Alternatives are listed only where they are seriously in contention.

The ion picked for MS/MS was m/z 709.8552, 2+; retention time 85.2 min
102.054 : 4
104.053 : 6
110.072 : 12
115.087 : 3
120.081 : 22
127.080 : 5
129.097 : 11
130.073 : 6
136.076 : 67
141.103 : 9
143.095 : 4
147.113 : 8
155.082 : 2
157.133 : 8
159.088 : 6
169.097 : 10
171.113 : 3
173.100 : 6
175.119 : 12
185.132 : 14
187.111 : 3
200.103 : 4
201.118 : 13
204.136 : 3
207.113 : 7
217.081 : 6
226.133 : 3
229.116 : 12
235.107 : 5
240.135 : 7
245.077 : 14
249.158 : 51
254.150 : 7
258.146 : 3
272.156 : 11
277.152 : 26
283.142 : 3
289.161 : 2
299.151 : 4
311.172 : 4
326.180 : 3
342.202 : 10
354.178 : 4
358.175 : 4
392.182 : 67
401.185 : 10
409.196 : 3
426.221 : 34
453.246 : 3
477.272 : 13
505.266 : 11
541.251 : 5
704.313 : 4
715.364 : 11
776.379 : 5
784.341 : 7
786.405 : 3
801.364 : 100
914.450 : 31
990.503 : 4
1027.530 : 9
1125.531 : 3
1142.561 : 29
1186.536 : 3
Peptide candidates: {"YIDILPYDHNR": 0.99}
Modified residues: none
Formula: C65H95N17O19
Observed mass: 1417.696 Da
Order not shown by the fragments: Y1-I2
Explained peaks: 175.119 is y1+ | 289.161 is y2+ | 426.221 is y3+ | 541.251 is y4+ | 704.313 is y5+ | 801.364 is y6+ | 401.185 is y6++ | 914.450 is y7+ | 1027.530 is y8+ | 1142.561 is y9+ | 277.152 is b2+ | 392.182 is b3+ | 505.266 is b4+ | 409.196 is y3-NH3+ | 784.341 is y6-NH3+ | 1125.531 is y9-NH3+ | 249.158 is a2+ | 477.272 is a4+ | 229.116 is internal ID | 342.202 is internal IDI | 110.072 is imm H | 136.076 is imm Y

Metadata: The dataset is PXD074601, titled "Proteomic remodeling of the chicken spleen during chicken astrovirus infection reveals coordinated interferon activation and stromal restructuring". The sample is from Gallus gallus. The sample: strain: specific-pathogen-free White Leghorn; material: spleen; time: 4 days post-infection. Protease: trypsin. The spectra were recorded on Q Exactive.